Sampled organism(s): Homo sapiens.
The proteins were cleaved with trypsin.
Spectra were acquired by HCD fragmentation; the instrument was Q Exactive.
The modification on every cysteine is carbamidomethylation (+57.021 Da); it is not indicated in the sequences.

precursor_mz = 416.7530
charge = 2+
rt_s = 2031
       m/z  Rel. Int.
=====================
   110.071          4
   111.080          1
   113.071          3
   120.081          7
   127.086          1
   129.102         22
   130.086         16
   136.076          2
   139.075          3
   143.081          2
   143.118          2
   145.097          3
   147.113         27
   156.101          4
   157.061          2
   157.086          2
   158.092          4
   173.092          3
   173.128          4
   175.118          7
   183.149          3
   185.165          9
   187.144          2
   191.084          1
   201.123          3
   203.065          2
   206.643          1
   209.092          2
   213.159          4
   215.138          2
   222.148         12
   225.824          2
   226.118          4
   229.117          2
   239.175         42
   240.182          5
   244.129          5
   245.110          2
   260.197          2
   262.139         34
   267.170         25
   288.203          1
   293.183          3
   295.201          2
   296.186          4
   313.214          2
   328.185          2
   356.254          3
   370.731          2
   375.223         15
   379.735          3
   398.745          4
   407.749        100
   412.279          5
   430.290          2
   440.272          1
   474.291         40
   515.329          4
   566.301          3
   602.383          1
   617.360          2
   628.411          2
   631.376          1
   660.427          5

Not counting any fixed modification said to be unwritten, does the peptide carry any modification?
No reportable modification.

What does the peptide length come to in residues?
7 amino acid residues.

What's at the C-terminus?
K, lysine.

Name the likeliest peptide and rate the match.
KMVVLDK (prob. 90%)

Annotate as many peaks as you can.
147.113  y1 +K
262.139  y2 +D
375.223  y3 +L
474.291  y4 +V
129.102  y1-H2O
130.086  y1-NH3
244.129  y2-H2O
245.110  y2-NH3
440.272  b4-H2O
407.749  p-H2O++
185.165  VL-CO internal
201.123  LD-CO internal
213.159  VL internal
229.117  LD internal
328.185  VLD internal

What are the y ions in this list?
y1, y2, y3 and y4.

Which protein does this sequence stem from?
SWI/SNF-related matrix-associated actin-dependent regulator of chromatin subfamily A member 5 (SMARCA5, O60264), residues 484 to 490 (not unique: other genes encoding it, 1).

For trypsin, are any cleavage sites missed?
1 in total, after K1.

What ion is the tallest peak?
Peak m/z 407.749 -> p-H2O++: the whole peptide after loss of water.